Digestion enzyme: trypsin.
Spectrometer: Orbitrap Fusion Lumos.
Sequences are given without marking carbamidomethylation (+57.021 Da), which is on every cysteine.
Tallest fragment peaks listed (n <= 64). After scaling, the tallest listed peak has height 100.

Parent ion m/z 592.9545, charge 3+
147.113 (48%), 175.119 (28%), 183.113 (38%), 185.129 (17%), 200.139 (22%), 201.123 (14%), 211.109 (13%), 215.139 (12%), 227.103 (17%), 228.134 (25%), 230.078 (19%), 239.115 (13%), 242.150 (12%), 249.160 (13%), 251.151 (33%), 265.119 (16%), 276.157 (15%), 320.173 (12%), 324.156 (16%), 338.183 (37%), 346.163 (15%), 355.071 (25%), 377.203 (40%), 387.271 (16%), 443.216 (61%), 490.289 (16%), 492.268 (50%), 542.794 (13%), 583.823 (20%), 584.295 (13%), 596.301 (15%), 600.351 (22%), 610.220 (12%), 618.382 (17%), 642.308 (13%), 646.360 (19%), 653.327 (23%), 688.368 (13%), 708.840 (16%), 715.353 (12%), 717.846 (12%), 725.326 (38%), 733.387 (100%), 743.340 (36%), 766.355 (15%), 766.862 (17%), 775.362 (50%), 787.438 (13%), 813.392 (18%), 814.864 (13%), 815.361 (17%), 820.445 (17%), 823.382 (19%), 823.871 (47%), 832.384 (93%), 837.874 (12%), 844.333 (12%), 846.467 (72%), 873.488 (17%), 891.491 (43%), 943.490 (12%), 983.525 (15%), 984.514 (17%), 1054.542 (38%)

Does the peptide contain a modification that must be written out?
Negative.

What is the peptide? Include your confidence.
1. LNDENHYASDKITEK	secure

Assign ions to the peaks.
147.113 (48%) y1, 175.119 (28%) unknown, 183.113 (38%) unknown, 185.129 (17%) unknown, 200.139 (22%) a2, 201.123 (14%) unknown, 211.109 (13%) b2-NH3, 215.139 (12%) unknown, 227.103 (17%) unknown, 228.134 (25%) b2, 230.078 (19%) unknown, 239.115 (13%) unknown, 242.150 (12%) unknown, 249.160 (13%) unknown, 251.151 (33%) unknown, 265.119 (16%) unknown, 276.157 (15%) y2, 320.173 (12%) unknown, 324.156 (16%) unknown, 338.183 (37%) unknown, 346.163 (15%) unknown, 355.071 (25%) unknown, 377.203 (40%) y3, 387.271 (16%) unknown, 443.216 (61%) unknown, 490.289 (16%) y4, 492.268 (50%) unknown, 542.794 (13%) unknown, 583.823 (20%) unknown, 584.295 (13%) unknown, 596.301 (15%) y10 2+, 600.351 (22%) unknown, 610.220 (12%) unknown, 618.382 (17%) y5, 642.308 (13%) unknown, 646.360 (19%) unknown, 653.327 (23%) y11 2+, 688.368 (13%) unknown, 708.840 (16%) y12-H2O 2+, 715.353 (12%) unknown, 717.846 (12%) y12 2+, 725.326 (38%) unknown, 733.387 (100%) unknown, 743.340 (36%) unknown, 766.355 (15%) y13-H2O 2+, 766.862 (17%) y13-H2O 2+ 13C, 775.362 (50%) y13 2+, 787.438 (13%) unknown, 813.392 (18%) unknown, 814.864 (13%) unknown, 815.361 (17%) unknown, 820.445 (17%) y7, 823.382 (19%) y14-H2O 2+, 823.871 (47%) y14-NH3 2+, 832.384 (93%) y14 2+, 837.874 (12%) unknown, 844.333 (12%) unknown, 846.467 (72%) unknown, 873.488 (17%) unknown, 891.491 (43%) y8, 943.490 (12%) unknown, 983.525 (15%) unknown, 984.514 (17%) unknown, 1054.542 (38%) y9

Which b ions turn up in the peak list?
b2.